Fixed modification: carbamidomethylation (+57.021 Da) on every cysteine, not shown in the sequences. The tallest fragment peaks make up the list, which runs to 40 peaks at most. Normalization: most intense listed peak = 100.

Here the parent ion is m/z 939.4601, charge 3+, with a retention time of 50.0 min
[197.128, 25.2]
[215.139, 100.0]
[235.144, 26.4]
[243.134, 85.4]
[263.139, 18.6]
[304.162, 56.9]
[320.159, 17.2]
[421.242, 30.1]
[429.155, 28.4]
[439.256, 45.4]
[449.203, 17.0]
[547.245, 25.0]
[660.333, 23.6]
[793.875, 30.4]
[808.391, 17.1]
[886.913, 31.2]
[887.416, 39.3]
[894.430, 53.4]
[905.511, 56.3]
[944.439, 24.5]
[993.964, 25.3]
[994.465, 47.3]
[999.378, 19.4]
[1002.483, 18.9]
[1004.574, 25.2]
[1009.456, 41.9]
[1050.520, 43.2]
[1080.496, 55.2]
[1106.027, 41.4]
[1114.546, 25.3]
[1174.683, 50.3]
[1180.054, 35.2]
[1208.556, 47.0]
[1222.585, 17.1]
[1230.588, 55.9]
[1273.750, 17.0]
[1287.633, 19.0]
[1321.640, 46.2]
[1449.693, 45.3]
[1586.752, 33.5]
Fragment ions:
ion	m/z
a_2	215.139
b_2	243.134
y_2	304.162
b_4-H2O	439.256
y_4	547.245
y_5	660.333
y_13²⁺	793.875
y_14²⁺	886.913
y_14²⁺+i	887.416
y_7	894.430
y_15²⁺	944.439
y_16²⁺	993.964
y_16²⁺+i	994.465
y_8	1009.456
y_17²⁺	1050.520
y_9	1080.496
y_18-NH3²⁺	1106.027
y_18²⁺	1114.546
y_19²⁺	1180.054
y_10	1208.556
y_20²⁺	1230.588
y_11	1321.640
y_12	1449.693
y_13	1586.752
Best hit: ELLTMQLVDWHQLQADSFIQDER at M+1 (prob. 0.90)
Mods: none
Monoisotopic mass: 2814.3647 Da
Share of listed intensity explained: 72%
Taxon: Homo sapiens
Observed mass: 2815.358 Da (M+1 peak)

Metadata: Material from Homo sapiens was analysed. The sample: run type: fraction series; strain: MHCC97H; material: cells; health: hepatocellular carcinoma; method: Q Exactive, data-dependent LC-MS/MS; fraction: fraction 12. Peptide fragmentation: HCD.